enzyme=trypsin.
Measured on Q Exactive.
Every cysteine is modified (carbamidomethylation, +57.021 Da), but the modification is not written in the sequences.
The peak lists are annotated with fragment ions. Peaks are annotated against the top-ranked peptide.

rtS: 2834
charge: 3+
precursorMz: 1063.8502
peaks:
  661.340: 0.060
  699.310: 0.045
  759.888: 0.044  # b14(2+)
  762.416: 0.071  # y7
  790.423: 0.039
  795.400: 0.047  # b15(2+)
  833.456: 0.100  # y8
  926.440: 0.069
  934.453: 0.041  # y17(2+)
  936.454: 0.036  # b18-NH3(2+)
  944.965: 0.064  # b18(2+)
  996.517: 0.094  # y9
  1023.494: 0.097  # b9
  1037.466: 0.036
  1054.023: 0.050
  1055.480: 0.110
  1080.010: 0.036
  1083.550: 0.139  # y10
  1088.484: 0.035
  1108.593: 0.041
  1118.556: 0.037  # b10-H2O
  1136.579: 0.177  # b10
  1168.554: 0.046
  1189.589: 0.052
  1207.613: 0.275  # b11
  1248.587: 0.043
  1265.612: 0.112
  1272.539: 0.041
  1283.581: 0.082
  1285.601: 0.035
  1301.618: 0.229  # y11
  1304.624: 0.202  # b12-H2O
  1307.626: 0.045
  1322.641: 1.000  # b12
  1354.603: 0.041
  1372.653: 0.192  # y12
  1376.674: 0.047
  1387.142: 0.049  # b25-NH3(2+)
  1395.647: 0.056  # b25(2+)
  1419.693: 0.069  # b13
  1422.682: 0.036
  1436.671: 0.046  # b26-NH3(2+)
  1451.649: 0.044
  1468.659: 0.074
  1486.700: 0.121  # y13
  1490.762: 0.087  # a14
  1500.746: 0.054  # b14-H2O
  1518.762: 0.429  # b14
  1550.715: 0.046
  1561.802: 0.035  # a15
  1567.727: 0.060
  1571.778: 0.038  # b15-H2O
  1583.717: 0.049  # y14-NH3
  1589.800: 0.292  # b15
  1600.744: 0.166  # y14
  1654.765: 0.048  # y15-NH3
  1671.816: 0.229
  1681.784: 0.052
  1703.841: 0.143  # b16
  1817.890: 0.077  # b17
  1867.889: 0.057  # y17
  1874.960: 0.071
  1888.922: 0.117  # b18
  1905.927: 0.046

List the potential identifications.
GPIENLFDHLADPVANNAW[+31.9898]SYATNFVPGK (0.90)

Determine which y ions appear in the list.
y7, y8, y9, y10, y11, y12, y13, y14 and y17.

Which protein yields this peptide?
Chlorophyll a-b binding protein 2.2, chloroplastic (LHCB2.2, Q9S7J7), residues 237 to 265 (shared; other genes: 1).

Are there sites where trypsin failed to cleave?
No, none.

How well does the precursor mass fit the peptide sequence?
Calculation gives m/z 1063.8474, hence an error of +2.6 ppm.